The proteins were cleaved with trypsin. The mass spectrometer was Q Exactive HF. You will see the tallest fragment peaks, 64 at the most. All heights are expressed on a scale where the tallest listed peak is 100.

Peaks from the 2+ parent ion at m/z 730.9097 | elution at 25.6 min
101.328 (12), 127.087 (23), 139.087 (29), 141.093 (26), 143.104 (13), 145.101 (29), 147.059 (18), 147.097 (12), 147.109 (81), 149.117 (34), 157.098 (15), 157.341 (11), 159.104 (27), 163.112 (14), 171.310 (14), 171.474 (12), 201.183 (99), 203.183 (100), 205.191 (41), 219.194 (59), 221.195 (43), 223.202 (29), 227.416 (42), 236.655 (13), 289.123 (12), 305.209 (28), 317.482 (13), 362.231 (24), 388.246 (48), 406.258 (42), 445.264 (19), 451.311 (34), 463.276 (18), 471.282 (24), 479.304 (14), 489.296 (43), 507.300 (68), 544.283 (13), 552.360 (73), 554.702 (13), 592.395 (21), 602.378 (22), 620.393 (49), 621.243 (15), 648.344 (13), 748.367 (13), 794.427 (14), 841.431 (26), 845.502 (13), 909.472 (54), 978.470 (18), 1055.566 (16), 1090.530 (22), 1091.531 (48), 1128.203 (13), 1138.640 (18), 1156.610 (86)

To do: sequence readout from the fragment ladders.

The precursor at m/z 730.9097, charge 2+, has a neutral mass of 1459.805 Da.

y series, read from the C-terminus, beginning at water plus a proton (19.018):
y1 451.311: +432.293 = K(+304.21)
y2 552.360: +101.049 = T
y4 841.431: +289.071 = perhaps C(+57.02) + E (order unknown)
y6 1055.566: +214.135 = perhaps L/I + T (order unknown)
Whole peptide (MH+) minus the last y ion: 405.25 = T with the terminal +304.21

b ladder, read from the N-terminal end, beginning with a proton (1.007):
b1 406.258: +405.251 = T with the terminal +304.21
b2 507.300: +101.042 = T
b3 620.393: +113.093 = L/I
b ion 794.427: +174.034 = a gap that this step does not resolve
b ion 909.472: +115.045 = D
How far from the last b ion to MH+ minus water? 533.33 = perhaps K(+304.21) + T (order unknown)

From these steps alone: [iTRAQ8plex]-TTL{174.034}DTK[iTRAQ8plex]. Each L may be isoleucine.

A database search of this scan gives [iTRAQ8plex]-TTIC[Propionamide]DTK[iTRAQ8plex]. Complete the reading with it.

Gap 174.034 -> C[Propionamide] (174.046)
Peptide mass: 1459.817 Da (calculated).

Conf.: 90%
Interpreted peaks:
tag ion: 305.209
b1: 406.258
y1: 451.311
a2: 479.304
b2-H2O: 489.296
b2: 507.300
y2: 552.360
a3: 592.395
b3-H2O: 602.378
b3: 620.393
b4: 794.427
y4: 841.431
b5: 909.472
y6: 1055.566